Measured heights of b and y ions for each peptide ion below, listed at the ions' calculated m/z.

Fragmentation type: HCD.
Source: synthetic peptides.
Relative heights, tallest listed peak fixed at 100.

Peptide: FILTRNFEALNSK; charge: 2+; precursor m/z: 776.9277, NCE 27
147.113/43 y1
234.145/96 y2
261.160/42 b2
348.188/90 y3
374.244/7 b3
461.272/34 y4
475.292/3 b4
511.277/9 b8++
532.309/57 y5
546.795/20 b9++
590.309/7 y10++
603.338/7 b10++
631.393/12 b5
646.852/24 y11++
660.359/11 b11++
661.352/14 y6
703.394/9 y12++
703.875/23 b12++
745.436/10 b6
808.420/5 y7
892.504/15 b7
922.463/8 y8
1021.547/67 b8
1078.564/5 y9
1092.584/71 b9
1179.612/11 y10
1205.668/100 b10
1292.696/22 y11
1319.711/69 b11
1406.743/27 b12

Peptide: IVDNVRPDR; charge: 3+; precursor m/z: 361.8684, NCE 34
175.119/90 y1
194.103/2 y3++
213.160/5 b2
272.154/4 y4++
290.146/2 y2
321.688/11 y5++
378.709/100 y6++
387.199/51 y3
436.223/67 y7++
485.757/83 y8++
543.300/1 y4
756.411/1 y6
871.438/1 y7

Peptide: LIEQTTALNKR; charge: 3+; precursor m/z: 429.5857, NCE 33
175.119/91 y1
227.175/17 b2
301.193/23 y5++
303.214/11 y2
402.240/30 y7++
417.257/38 y3
530.341/49 y4
530.791/37 y9++
585.324/18 b5
601.378/64 y5
702.426/51 y6
803.473/100 y7

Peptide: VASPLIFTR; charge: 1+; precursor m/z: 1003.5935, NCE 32
175.119/100 y1
468.282/92 b5
536.319/34 y4
581.366/76 b6
728.434/20 b7
746.456/37 y6

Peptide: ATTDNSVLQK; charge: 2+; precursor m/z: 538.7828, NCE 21
147.113/18 y1
173.092/56 b2
274.140/1 b3
402.217/2 y7++
452.740/100 y8++
503.264/43 y9++
803.426/36 y7
904.473/98 y8
930.453/4 b9
1005.521/1 y9

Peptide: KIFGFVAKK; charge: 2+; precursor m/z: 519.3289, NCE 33
147.113/25 y1
242.186/10 b2
275.208/15 y2
346.245/17 y3
389.255/4 b3
398.739/2 y7++
445.313/8 y4
446.276/1 b4
455.281/2 y8++
592.382/5 y5
593.345/4 b5
649.403/25 y6
692.413/6 b6
763.450/9 b7
796.472/100 y7
891.545/7 b8
909.556/37 y8